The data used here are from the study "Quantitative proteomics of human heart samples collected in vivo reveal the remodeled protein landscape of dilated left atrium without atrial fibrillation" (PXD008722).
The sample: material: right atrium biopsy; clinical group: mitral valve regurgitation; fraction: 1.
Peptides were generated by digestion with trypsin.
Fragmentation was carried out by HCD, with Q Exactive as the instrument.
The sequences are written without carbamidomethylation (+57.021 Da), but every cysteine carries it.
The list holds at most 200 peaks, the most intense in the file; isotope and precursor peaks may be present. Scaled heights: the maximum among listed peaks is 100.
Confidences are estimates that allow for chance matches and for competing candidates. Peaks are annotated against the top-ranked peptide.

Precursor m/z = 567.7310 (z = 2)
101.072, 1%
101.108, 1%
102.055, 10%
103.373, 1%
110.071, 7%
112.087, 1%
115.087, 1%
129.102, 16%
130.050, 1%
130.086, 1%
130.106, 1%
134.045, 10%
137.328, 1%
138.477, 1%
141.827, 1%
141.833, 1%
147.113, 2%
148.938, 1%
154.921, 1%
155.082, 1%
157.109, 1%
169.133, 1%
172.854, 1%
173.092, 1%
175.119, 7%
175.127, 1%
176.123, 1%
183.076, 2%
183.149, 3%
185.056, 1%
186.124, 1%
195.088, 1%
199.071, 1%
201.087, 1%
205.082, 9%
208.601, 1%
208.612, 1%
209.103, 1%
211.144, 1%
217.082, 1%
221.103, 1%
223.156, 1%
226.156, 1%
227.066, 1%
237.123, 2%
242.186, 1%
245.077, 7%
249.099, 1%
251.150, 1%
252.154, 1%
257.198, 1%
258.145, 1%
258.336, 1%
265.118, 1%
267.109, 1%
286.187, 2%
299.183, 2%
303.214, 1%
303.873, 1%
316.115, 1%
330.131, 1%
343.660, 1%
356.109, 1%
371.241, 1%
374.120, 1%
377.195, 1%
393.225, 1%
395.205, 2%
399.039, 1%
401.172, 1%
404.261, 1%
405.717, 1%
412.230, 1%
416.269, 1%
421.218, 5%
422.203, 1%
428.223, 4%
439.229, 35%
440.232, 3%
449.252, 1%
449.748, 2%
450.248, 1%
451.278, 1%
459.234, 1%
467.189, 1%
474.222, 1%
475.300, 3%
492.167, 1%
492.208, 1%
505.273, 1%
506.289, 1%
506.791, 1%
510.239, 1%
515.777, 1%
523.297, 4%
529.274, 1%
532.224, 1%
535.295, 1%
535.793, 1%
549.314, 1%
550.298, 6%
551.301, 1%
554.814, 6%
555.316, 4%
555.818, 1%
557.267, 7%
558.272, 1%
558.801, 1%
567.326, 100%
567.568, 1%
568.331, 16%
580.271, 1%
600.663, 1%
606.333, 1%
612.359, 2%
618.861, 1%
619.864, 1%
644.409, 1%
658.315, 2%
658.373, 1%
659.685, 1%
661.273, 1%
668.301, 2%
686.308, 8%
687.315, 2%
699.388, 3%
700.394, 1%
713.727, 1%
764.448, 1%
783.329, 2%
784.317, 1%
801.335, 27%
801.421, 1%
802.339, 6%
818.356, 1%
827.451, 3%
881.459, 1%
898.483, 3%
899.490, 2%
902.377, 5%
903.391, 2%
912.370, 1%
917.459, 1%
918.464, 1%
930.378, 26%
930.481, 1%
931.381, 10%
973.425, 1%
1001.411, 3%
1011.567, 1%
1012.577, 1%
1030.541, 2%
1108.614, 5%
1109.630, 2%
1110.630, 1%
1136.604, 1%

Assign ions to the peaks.
134.045 = y1 | 205.082 = y2 | 299.183 = b3 | 428.223 = b4 | 557.267 = b5 | 686.308 = b6 | 343.660 = b6²⁺ | 801.335 = b7 | 401.172 = b7²⁺ | 930.378 = b8 | 1001.411 = b9 | 316.115 = y3-H2O | 668.301 = b6-H2O | 783.329 = b7-H2O | 784.317 = b7-NH3 | 912.370 = b8-H2O | 492.208 = b9-H2O²⁺ | 529.274 = a5 | 658.315 = a6 | 973.425 = a9 | 330.131 = int(AEE) | 356.109 = int(EED-H2O) | 374.120 = int(EED) | 102.055 = immonium E | 112.087 = immonium R-NH3 | 558.272 = b5+i | 687.315 = b6+i | 802.339 = b7+i | 931.381 = b8+i

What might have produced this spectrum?
RAAEEEDEAD
Probability correct: 99%

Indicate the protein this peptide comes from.
Parathymosin (PTMS, P20962), residues 81 to 90.

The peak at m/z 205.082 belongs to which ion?
Assignment for m/z 205.082: y2, i.e. the last 2 residues (AD), charge 1+.

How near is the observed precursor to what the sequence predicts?
Theoretical m/z 567.7309; mass error +0.2 ppm.

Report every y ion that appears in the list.
y1 and y2.